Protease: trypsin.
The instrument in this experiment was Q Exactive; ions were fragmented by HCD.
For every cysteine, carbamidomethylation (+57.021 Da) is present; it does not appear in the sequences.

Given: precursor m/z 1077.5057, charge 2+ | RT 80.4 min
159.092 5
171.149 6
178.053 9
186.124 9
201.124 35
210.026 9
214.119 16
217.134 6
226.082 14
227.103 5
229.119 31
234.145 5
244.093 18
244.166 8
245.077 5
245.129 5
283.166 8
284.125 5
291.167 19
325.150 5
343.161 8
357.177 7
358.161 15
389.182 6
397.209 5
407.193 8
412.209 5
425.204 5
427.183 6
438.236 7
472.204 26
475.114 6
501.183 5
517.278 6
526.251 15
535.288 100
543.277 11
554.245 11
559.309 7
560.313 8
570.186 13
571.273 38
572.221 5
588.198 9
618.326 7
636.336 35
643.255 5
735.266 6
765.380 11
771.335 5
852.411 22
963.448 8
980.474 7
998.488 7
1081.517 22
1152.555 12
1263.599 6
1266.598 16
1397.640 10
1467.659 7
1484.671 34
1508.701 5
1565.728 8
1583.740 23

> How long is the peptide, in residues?
20 residues long.

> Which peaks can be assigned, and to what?
y2 234.145; y3 291.167; y4 438.236; y5 535.288; y6 636.336; y7 765.380; y8 852.411; y9 980.474; y10 1081.517; y11 1152.555; y12 1266.598; y13 1397.640; y14 1484.671; y15 1583.740; y18(2+) 963.448; b2 229.119; b3 358.161; b4 472.204; b5 571.273; y5-18 517.278; y6-18 618.326; y15-18 1565.728; b5-17 554.245; a2 201.124; a5 543.277; internal NV-28 186.124; internal NV 214.119; internal PF-28 217.134; internal EN-18 226.082; internal EN 244.093; internal PF 245.129; internal ENV-18 325.150; internal ENV 343.161; internal LEN 357.177; internal PFGS 389.182

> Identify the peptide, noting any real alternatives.
DLENVVSMNATQSETPFGSK, almost certain